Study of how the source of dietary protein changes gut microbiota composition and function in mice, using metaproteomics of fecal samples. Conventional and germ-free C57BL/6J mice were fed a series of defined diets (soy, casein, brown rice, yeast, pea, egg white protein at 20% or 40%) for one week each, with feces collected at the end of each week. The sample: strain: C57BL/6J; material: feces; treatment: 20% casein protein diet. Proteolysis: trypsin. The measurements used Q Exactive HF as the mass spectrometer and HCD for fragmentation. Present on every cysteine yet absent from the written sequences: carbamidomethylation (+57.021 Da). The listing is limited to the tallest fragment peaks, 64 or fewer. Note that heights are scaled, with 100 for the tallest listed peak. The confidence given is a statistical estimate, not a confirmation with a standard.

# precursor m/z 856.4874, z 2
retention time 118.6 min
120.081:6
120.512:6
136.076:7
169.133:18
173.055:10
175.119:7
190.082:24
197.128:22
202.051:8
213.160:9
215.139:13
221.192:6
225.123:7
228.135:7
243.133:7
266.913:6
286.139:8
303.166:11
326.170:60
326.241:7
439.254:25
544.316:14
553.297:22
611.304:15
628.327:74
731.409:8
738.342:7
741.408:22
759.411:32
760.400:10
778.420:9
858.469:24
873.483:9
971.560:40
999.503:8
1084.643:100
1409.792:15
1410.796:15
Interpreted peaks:
* 190.082 = y2 +NG
* 303.166 = y3 +I
* 628.327 = y6 +PVE
* 741.408 = y7 +L
* 759.411 = b7
* 858.469 = b8 +V
* 971.560 = b9 +L
* 1084.643 = b10 +L
* 1409.792 = b13 +PVE
* 173.055 = y2-NH3
* 286.139 = y3-NH3
* 611.304 = y6-NH3
* 731.409 = a7
* 169.133 = PV-CO internal
* 197.128 = PV internal
* 213.160 = IV internal
* 215.139 = EL-CO internal
* 225.123 = EL-H2O internal
* 228.135 = IN internal
* 243.133 = EL internal
* 326.170 = PVE internal
* 326.241 = IVL internal
* 439.254 = LPVE internal
* 553.297 = PVEIN internal
* 1410.796 = b13 iso1
Candidate peptides: {"GKELSMIVLLPVEING": "highly likely, 90%"}
Modifications: none
Calculated mass: 1710.9590 Da
Bond coverage: 6 of 15
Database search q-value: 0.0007
Precursor neutral mass: 1710.960 Da
Cleavage: one end was not made by the enzyme